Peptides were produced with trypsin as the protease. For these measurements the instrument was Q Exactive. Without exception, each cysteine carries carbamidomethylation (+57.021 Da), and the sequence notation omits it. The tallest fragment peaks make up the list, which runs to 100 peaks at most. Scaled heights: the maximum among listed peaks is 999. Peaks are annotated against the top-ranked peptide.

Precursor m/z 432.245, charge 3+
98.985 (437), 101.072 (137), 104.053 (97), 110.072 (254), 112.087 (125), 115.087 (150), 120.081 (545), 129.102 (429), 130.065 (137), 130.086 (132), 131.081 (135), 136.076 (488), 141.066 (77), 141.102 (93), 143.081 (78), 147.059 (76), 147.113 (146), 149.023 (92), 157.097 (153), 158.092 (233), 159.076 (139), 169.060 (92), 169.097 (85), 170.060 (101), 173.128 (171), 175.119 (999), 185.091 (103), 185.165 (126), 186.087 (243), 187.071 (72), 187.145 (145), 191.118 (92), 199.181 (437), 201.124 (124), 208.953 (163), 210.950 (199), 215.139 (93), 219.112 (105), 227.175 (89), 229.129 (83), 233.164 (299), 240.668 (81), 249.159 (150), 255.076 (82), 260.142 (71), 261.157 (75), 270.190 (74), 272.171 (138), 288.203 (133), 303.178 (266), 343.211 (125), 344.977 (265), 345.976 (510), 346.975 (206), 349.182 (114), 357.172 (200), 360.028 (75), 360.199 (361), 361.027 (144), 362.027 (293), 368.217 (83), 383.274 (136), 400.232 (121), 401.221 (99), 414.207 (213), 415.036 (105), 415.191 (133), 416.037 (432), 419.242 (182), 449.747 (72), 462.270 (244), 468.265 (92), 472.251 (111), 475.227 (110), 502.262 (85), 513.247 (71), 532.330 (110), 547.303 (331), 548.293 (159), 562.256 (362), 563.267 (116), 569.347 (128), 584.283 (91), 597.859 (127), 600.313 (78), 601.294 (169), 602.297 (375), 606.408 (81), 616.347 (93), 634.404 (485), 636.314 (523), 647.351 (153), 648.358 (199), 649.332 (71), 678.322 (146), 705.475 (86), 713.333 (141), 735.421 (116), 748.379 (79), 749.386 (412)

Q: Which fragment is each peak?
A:
175.12 → y1+
303.18 → y2+
360.20 → y3+
475.23 → y4+
562.26 → y5+
270.19 → b2+
383.27 → b3+
240.67 → b4++
634.40 → b6+
468.27 → b9++
158.09 → y1-NH3+
606.41 → a6+
101.07 → imm. Q
112.09 → imm. R-NH3

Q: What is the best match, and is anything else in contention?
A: IRIPPGVSDGQR
Est. probability: 0.99

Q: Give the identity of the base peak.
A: The peak at m/z 175.119 comes from y1+, that is, the last residue (R), charge 1+.

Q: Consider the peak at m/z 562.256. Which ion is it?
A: m/z: 562.256 | Ion: y5+ | Description: the last 5 residues (SDGQR), charge 1+

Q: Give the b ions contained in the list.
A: b2, b3, b4, b6 and b9.

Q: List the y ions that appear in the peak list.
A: y1, y2, y3, y4 and y5.